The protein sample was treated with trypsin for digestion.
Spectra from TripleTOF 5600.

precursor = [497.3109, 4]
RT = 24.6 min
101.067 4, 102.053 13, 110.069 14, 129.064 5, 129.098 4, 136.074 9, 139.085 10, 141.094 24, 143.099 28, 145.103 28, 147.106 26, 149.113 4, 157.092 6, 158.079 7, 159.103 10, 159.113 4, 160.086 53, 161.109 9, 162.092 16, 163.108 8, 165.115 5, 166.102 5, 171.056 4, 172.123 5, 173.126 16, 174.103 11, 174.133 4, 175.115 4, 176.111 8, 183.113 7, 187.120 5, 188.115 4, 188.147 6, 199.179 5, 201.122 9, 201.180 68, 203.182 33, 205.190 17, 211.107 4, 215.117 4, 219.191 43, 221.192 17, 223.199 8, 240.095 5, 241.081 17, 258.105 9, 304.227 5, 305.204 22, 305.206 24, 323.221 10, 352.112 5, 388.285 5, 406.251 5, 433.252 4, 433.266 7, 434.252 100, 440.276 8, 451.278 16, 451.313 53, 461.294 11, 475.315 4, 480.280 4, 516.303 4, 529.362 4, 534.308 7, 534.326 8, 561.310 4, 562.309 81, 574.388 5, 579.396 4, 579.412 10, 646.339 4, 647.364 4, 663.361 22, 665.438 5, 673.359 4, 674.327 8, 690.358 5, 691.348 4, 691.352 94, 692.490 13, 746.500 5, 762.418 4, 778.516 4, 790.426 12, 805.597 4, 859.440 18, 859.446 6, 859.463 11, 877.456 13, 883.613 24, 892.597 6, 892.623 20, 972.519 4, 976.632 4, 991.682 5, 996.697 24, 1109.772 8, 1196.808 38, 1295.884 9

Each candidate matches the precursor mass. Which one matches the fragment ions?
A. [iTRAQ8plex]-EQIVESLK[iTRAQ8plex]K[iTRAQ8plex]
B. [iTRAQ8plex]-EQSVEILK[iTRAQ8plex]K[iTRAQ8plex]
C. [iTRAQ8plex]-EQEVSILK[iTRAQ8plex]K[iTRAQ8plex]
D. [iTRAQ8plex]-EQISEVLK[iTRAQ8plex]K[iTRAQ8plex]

Chosen: C ([iTRAQ8plex]-EQEVSILK[iTRAQ8plex]K[iTRAQ8plex]). Looking at matched b and y ions, we get 5 for A, 7 for B, 11 for C and 6 for D.

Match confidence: 0.99
Ion assignments:
mz,ion
102.053,immonium E
406.251,a1
434.252,b1
451.313,y1
534.308,a2
562.309,b2
663.361,a3
674.327,b3-NH3
691.352,b3
746.500,int(SILK[iTRAQ8plex])
790.426,b4
859.446,b5-H2O
877.456,b5
883.613,y2
972.519,b6-H2O
996.697,y3
1109.772,y4
1196.808,y5
1295.884,y6